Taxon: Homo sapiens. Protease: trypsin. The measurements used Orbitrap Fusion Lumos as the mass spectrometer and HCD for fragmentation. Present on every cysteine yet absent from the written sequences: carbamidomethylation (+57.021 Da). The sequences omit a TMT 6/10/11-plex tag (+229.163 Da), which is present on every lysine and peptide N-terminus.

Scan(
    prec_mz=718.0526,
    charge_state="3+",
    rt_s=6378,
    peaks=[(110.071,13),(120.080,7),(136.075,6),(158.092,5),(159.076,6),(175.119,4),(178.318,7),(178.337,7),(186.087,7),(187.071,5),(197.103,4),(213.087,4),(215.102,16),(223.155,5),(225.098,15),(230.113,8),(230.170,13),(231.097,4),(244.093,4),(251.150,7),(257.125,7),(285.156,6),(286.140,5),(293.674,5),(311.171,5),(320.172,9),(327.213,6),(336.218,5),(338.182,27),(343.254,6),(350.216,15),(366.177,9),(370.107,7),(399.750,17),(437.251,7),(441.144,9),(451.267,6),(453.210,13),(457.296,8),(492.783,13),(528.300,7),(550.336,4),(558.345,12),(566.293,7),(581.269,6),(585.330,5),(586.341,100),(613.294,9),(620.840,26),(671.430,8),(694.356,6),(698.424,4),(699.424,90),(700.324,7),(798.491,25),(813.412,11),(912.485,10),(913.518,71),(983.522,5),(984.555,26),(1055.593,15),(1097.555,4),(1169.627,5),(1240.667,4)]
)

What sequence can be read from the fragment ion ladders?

Precursor m/z 718.0526 at 3+ works out to 2151.136 Da neutral mass.

The y ions, taken from the C-terminus, build up from water plus a proton (19.018):
y ion 613.294: +594.276 = unidentified residues
y ion 700.324: +87.030 = S
y ion 813.412: +113.088 = L/I
y ion 912.485: +99.073 = V
y ion 983.522: +71.037 = A
y ion 1097.555: +114.033 = N
Remaining mass between the last y ion and MH+: 1054.59 = unidentified residues

Reading the b ions from the N-terminus, with a proton (1.007) as the start:
b1 343.254: +342.247 = L/I with the terminal +229.16
b2 457.296: +114.042 = N
b3 586.341: +129.045 = E
b4 699.424: +113.083 = L/I
b5 798.491: +99.067 = V
b6 913.518: +115.027 = D
b7 984.555: +71.037 = A
b8 1055.593: +71.038 = A
b9 1169.627: +114.034 = N
b10 1240.667: +71.040 = A

Reading, N- to C-terminus: LNELVDAANAVLS<594.276> (unresolved stretches are given as masses). I and L are not distinguished.

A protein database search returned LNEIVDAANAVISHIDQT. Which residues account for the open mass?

HIDQT accounts for the 594.276 gap (calc. 594.276).
The peptide's calculated mass is 2151.137 Da.

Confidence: confident
Peak assignments: b3 = 586.341 | b4 = 699.424 | b6 = 913.518 | internal ISH = 338.182 | b7 = 984.555 | b5 = 798.491 | internal VD = 215.102 | b8 = 1055.593 | internal SH = 225.098 | immonium H = 110.071 | internal SHID = 453.210 | cleaved tag = 230.170 | a3 = 558.345 | y7 = 813.412 | y8 = 912.485 | internal ISH-H2O = 320.172 | internal HID = 366.177 | y5 = 613.294 | a4 = 671.430 | b2 = 457.296 | y2-H2O = 230.113 | y6 = 700.324 | internal AN = 186.087 | internal HI = 251.150 | internal VISH = 437.251 | internal AAN = 257.125 | internal ISHI = 451.267 | internal DA-CO = 159.076 | internal NAV = 285.156 | b1 = 343.254 | b9 = 1169.627 | internal HI-CO = 223.155 | internal VDA = 286.140 | y9 = 983.522 | internal DA = 187.071 | internal AN-CO = 158.092 | y2-NH3 = 231.097 | y10 = 1097.555 | internal SH-CO = 197.103 | internal NE = 244.093 | b10 = 1240.667